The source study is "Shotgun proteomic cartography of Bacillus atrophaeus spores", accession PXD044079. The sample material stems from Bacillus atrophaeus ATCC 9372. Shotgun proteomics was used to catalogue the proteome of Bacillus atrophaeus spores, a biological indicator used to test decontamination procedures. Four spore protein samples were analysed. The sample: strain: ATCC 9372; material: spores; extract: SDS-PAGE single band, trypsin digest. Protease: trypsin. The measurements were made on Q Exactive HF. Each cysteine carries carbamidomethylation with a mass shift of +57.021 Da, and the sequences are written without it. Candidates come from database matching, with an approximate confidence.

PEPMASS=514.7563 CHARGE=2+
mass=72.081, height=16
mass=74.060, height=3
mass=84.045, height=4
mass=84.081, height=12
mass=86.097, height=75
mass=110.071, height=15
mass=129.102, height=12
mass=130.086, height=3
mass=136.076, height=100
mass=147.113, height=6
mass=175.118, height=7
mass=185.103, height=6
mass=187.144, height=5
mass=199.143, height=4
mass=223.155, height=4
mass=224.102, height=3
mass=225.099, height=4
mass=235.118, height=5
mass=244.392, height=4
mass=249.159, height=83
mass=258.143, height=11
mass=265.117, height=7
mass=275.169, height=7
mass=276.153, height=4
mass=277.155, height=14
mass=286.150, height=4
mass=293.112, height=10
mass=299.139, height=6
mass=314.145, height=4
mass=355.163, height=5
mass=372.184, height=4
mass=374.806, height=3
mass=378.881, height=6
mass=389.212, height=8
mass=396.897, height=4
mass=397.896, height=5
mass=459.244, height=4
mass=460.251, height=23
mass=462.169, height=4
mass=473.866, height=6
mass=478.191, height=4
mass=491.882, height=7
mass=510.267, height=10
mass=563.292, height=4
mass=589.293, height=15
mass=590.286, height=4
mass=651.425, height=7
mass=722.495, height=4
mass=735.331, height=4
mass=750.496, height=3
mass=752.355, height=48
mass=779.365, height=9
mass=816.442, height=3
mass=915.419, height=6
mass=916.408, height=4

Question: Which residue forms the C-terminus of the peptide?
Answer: Residue: lysine (K).

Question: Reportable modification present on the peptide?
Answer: No modifications to list.

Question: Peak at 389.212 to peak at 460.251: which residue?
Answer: The step is 71.039; alanine (A) has residue mass 71.037 and matches it.

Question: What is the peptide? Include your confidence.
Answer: LYYEANQK (prob. 99%)

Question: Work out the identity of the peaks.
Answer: 84.045: imm(E-H2O) | 84.081: imm(K-NH3) | 86.097: imm(L/I) | 129.102: y(1)-H2O | 130.086: y(1)-NH3 | 136.076: imm(Y) | 147.113: y(1) | 249.159: a(2) | 258.143: y(2)-NH3 | 265.117: internal-YE-CO | 275.169: y(2) | 277.155: b(2) | 293.112: internal-YE | 314.145: internal-ANQ | 372.184: y(3)-NH3 | 389.212: y(3) | 460.251: y(4) | 478.191: internal-YEAN | 589.293: y(5) | 735.331: y(6)-NH3 | 752.355: y(6) | 915.419: y(7)